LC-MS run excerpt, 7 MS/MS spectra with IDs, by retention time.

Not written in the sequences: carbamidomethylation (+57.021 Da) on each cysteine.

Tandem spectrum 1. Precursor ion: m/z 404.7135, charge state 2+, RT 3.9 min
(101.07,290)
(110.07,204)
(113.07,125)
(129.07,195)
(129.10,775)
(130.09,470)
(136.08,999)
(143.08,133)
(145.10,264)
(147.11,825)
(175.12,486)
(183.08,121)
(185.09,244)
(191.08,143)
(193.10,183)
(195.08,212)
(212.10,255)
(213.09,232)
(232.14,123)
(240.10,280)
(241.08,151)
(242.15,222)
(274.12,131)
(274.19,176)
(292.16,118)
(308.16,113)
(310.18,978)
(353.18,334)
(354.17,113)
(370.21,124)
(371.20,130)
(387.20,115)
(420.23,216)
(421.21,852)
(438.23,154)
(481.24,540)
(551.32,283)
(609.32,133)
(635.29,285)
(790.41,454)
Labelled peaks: a1 = 101.07, int. AG = 129.07, y1-18 = 129.10, y1-17 = 130.09, Y immonium = 136.08, y1 = 147.11, b2 = 242.15, y2-18 = 292.16, y2 = 310.18, b3-18 = 353.18, b3-17 = 354.17, b3 = 371.20, y4-17 = 421.21, y4 = 438.23, b5-18 = 481.24
Peptide: QIEAGYK (confidence 85%)
Molecular formula: C36H57N9O12; Error: -0.3 ppm; Explained intensity: 57%; Neutral mass: 807.412 Da; Stretches of unproven order: Q1-I2, A4-G5

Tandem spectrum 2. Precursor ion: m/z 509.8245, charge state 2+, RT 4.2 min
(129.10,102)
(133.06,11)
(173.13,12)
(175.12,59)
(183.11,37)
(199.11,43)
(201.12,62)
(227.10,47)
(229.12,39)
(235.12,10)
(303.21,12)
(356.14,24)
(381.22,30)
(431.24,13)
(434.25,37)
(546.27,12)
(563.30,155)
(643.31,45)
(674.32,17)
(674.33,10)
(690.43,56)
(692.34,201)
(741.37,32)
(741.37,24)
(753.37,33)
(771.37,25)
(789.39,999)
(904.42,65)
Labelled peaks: y1-18 = 129.10, a2 = 173.13, b2-18 = 183.11, b2 = 201.12, y3 = 381.22, y6 = 690.43
Peptide: SLKPVLPHK (confidence 90%)
Molecular formula: C48H83N13O11; Error: +0.9 ppm; Explained intensity: 14%; Neutral mass: 1017.634 Da; Stretches of unproven order: S1-L2, P4-L6, P7-K9

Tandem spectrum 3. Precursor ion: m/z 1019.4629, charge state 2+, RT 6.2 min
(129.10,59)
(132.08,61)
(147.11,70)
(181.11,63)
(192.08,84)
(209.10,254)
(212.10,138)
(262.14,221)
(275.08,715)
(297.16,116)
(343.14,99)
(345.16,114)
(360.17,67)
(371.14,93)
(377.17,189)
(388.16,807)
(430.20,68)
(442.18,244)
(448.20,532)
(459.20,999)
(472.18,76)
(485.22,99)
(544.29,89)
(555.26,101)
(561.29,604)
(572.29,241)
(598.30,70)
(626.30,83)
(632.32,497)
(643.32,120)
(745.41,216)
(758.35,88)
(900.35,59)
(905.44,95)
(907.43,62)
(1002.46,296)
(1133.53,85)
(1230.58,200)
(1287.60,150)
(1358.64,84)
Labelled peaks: y1-18 = 129.10, y1 = 147.11, a2 = 181.11, b2 = 209.10, y9 = 907.43, y11 = 1133.53, y12 = 1230.58, y13 = 1287.60, y14 = 1358.64
Peptide: AHPNMEAGPPESGESTDALK (confidence 90%)
Molecular formula: C84H132N24O33S; Error: +0.2 ppm; Explained intensity: 12%; Neutral mass: 2036.911 Da; Stretches of unproven order: A1-H2, P3-E6, P10-E11, S12-L19

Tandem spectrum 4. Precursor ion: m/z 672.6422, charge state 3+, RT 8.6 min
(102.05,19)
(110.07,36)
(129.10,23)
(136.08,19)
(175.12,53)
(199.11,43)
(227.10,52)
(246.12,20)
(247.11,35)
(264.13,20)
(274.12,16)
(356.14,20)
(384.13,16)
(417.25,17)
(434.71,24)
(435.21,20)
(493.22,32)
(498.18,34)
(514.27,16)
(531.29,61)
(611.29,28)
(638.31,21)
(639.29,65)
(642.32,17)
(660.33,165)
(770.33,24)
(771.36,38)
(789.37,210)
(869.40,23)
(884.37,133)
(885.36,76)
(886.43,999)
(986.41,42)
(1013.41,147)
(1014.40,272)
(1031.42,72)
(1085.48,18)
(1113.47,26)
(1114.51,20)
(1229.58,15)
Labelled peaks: E immonium = 102.05, H immonium = 110.07, Y immonium = 136.08, y1 = 175.12, int. PE-28 = 199.11, int. PE = 227.10, a2 = 264.13, b2-18 = 274.12, int. PEE = 356.14, int. HMD = 384.13, y3 = 417.25, y7-18^2+ = 434.71, y7-17^2+ = 435.21, y4-17 = 514.27, y4 = 531.29, b5-18 = 638.31, b5-17 = 639.29, y5-18 = 642.32, y5 = 660.33, b6-17 = 770.33, y6-18 = 771.36, y6 = 789.37, y7-17 = 869.40, b7-18 = 884.37, b7-17 = 885.36, y7 = 886.43, b8-18 = 1013.41, b8-17 = 1014.40, b8 = 1031.42, b9-17 = 1113.47
Peptide: QYLNHMDEVPEENLER (confidence 99%)
Molecular formula: C85H130N24O31S; Error: -0.3 ppm; Explained intensity: 91%; Neutral mass: 2014.905 Da; Stretches of unproven order: Q1-E8, L14-E15

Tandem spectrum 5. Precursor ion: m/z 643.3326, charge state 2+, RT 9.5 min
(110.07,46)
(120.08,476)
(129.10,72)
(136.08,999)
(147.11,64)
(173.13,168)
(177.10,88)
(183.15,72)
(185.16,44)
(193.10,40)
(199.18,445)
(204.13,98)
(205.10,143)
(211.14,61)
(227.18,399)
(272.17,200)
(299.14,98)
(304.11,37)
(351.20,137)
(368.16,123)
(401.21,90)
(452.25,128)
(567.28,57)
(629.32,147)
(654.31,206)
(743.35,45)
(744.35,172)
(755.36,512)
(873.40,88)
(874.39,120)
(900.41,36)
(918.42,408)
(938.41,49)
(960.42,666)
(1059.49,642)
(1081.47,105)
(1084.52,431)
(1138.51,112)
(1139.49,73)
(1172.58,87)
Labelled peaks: a2 = 199.18, b2 = 227.18, y2 = 272.17, y3 = 401.21, y5 = 629.32, y6 = 744.35, y7 = 873.40, y8 = 960.42, y9 = 1059.49, y10 = 1172.58
Peptide: ILVSEDLDEPR (confidence 99%)
Molecular formula: C55H92N14O21; Error: -4.3 ppm; Explained intensity: 37%; Neutral mass: 1284.651 Da; Stretches of unproven order: L7-D8, P10-R11

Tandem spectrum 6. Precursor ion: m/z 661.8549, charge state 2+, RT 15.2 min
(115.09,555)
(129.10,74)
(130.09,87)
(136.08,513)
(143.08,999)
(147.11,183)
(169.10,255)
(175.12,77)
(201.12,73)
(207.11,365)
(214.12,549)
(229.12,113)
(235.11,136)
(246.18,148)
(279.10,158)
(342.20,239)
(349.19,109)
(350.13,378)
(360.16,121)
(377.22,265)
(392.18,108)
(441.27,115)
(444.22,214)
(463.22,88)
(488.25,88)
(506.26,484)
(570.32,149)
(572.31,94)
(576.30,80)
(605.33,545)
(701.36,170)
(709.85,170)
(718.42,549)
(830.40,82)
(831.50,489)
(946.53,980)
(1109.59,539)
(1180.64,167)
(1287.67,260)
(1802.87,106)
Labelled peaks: a2 = 115.09, y1-18 = 129.10, y1-17 = 130.09, Y immonium = 136.08, b2 = 143.08, y1 = 147.11, int. DL-28 = 201.12, int. AY-28 = 207.11, b3 = 214.12, int. DL = 229.12, int. AY = 235.11, y2 = 246.18, int. YD = 279.10, int. DLL = 342.20, int. AYD = 350.13, int. VEM = 360.16, y3 = 377.22, int. YDL = 392.18, int. DLLV = 441.27, int. AYDL = 463.22, y4-18 = 488.25, y4 = 506.26, y5 = 605.33, y6 = 718.42, y7 = 831.50, y8 = 946.53, y9 = 1109.59
Peptide: AAAYDLLVEMVK (confidence 99%)
Molecular formula: C60H99N13O18S; Error: +0.1 ppm; Explained intensity: 82%; Neutral mass: 1321.695 Da; Stretches of unproven order: none

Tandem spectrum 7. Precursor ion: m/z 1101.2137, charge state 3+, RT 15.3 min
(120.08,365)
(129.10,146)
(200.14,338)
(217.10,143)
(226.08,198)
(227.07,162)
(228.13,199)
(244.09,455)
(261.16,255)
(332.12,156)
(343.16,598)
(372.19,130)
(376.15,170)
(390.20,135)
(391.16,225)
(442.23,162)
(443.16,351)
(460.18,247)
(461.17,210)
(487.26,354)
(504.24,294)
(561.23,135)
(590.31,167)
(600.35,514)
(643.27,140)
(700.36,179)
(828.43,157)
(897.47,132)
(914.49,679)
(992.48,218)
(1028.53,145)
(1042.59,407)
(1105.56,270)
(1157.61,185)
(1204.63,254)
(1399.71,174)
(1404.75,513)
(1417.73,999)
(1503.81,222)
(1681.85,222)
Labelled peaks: F immonium = 120.08, y1-18 = 129.10, int. VQ-28 = 200.14, b2-18 = 226.08, b2-17 = 227.07, int. VQ = 228.13, b2 = 244.09, y2 = 261.16, int. VEN = 343.16, y3-18 = 372.19, int. PYD = 376.15, y3 = 390.20, b3 = 391.16, b4-18 = 460.18, b4-17 = 461.17, int. PYDK = 504.24, y5 = 590.31, y6-18 = 700.36, y8-17 = 897.47, y8 = 914.49, y9 = 1042.59, y10 = 1157.61, y12-18 = 1399.71, y12 = 1417.73, y14 = 1681.85
Peptide: QDFSLSVALDGGSMLVTYPYDKPVQTVENK (confidence 90%)
Molecular formula: C147H229N35O49S; Error: -1.0 ppm; Explained intensity: 66%; Neutral mass: 3300.619 Da; Stretches of unproven order: Q1-D2, S4-V16, T17-Y18, P19-Y20, P23-Q25, T26-V27, N29-K30

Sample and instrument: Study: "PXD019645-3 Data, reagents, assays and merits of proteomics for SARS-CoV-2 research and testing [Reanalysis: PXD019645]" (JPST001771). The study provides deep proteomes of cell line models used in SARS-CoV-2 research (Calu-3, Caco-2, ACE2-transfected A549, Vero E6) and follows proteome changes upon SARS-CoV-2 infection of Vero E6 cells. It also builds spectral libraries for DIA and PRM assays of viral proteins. Digestion was done with trypsin. The mass spectrometer was Orbitrap Fusion Lumos.